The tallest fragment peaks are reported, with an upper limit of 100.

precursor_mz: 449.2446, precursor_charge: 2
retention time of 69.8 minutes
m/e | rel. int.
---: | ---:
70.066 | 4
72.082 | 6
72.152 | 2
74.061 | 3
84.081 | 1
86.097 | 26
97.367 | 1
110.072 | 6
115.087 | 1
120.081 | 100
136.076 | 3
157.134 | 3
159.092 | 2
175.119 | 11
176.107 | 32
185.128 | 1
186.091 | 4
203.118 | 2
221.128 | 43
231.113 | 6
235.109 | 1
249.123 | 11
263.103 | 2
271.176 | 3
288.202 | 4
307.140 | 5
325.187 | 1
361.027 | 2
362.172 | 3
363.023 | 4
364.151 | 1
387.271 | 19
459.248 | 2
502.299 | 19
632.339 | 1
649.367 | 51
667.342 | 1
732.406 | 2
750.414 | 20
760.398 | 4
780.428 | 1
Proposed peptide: FTFDVLR (0.99)
Molecular formula: C43H64N10O11 | Explained intensity: 80% | Bond coverage: 6 of 6 | From protein: NADH:flavin oxidoreductase/NADH oxidase (Pden_1197, A1B1A8) | Protein positions: 199-205 | Species: Paracoccus denitrificans | Neutral mass: 896.475 Da
Peak labels:
- imm(F), 120.081
- y5, 649.367
- a2, 221.128
- imm(L/I), 86.097
- y6, 750.414
- y3, 387.271
- y4, 502.299
- y1, 175.119
- b2, 249.123
- b2-H2O, 231.113
- imm(V), 72.082
- y2, 288.202
- y2-NH3, 271.176
- imm(T), 74.061
- FDV internal, 362.172
- y6-H2O, 732.406
- FD internal, 263.103
- y5-NH3, 632.339
- y5++, 325.187
- FD-CO internal, 235.109
- TFD internal, 364.151

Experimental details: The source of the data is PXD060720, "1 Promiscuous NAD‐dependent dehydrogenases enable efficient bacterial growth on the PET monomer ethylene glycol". Material from Paracoccus denitrificans SD1 was analysed. Digested with trypsin. Spectra from Orbitrap Exploris 480, fragmentation method HCD.